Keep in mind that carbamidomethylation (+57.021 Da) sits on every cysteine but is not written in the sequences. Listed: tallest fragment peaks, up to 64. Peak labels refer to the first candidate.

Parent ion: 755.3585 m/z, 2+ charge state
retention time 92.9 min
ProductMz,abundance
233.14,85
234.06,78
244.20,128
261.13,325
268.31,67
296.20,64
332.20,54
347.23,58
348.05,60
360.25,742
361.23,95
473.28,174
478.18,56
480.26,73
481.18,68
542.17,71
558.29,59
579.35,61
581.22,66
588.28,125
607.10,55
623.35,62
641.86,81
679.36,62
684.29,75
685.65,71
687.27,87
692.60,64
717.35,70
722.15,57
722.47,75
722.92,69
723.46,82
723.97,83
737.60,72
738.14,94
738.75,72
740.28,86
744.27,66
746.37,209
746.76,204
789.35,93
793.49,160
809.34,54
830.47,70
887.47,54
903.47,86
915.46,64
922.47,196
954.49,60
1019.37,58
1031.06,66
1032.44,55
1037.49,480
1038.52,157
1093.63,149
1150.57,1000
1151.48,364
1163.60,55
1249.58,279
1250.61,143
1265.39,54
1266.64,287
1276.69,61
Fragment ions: {"y3+": 347.23, "y4+": 478.18, "y6+": 722.47, "y7+": 793.49, "y8+": 922.47, "y9+": 1037.49, "y10+": 1150.57, "y11+": 1249.58, "b2+": 261.13, "b3+": 360.25, "b4+": 473.28, "b5+": 588.28, "b6+": 717.35, "b8+": 903.47, "b9+": 1032.44, "b10+": 1163.60, "b11+": 1276.69, "a2+": 233.14, "a3+": 332.20, "p-H2O++": 746.37, "b3+ 13C": 361.23, "y9+ 13C": 1038.52, "y10+ 13C": 1151.48, "y11+ 13C": 1250.61}
Candidate: M[+15.9949]LVLDEADEMLSK
Estimated probability: 0.99
Modifications: oxidation on M1
Theoretical neutral mass: 1508.7102 Da
Mass error: -5.2 ppm
Share of listed intensity explained: 61%
Cleavages seen: 10 of 12
Protein match: RNA helicase (AB1Y20_001007, A0AB34K721)
Measured neutral mass: 1508.702 Da

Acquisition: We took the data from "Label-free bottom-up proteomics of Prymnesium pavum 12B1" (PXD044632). Sampled organism(s): Prymnesium parvum. Recorded for this sample: strain: 12B1; material: lyophilized cell pellet; extract: tryptic peptides (urea/SDS lysate). Peptides were produced with trypsin as the protease. Spectra were recorded on Orbitrap Fusion using CID fragmentation. The fragment scans are low resolution (about ±0.5 m/z).